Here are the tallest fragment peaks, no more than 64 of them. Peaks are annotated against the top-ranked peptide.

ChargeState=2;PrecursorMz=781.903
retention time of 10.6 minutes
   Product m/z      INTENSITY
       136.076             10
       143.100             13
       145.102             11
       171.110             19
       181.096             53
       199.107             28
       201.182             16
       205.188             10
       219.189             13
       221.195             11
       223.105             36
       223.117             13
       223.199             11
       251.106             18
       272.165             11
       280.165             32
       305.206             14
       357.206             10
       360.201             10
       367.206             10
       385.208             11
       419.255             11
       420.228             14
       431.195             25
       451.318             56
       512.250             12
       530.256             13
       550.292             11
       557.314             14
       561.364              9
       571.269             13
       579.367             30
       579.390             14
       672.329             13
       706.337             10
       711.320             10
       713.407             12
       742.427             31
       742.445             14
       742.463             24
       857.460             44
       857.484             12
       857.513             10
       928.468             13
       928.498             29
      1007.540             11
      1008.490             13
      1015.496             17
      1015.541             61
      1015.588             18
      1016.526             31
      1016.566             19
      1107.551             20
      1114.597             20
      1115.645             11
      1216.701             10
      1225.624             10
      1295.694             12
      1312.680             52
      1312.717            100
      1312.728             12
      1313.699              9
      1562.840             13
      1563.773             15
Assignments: 451.32 (y(1)+), 579.37 (y(2)+), 742.45 (y(3)+), 857.46 (y(4)+), 928.50 (y(5)+), 1015.54 (y(6)+), 1114.60 (y(7)+), 1312.72 (y(9)+), 251.11 (b(2)+), 706.34 (b(7)+), 561.36 (y(2)-H2O+), 1295.69 (y(9)-NH3+), 431.20 (b(4)-H2O+), 530.26 (b(5)-H2O+), 223.11 (a(2)+), 385.21 (internal-PTVS), 571.27 (internal-PTVSAD), 136.08 (immonium Y)
Sequence: SYPTVSADYQK(itraq8)
How sure: 0.99
Monoisotopic mass: 1561.7931 Da; Bond coverage: 8 of 10; Precursor neutral mass: 1561.791 Da

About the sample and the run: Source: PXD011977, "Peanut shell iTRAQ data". Organism(s): Arachis hypogaea. Experimental condition: run type: fraction series; material: shell; extract: high-pH reversed-phase peptide fraction; itraq channels: mixed treatment conditions. The digesting enzyme was trypsin. Spectra from TripleTOF 5600.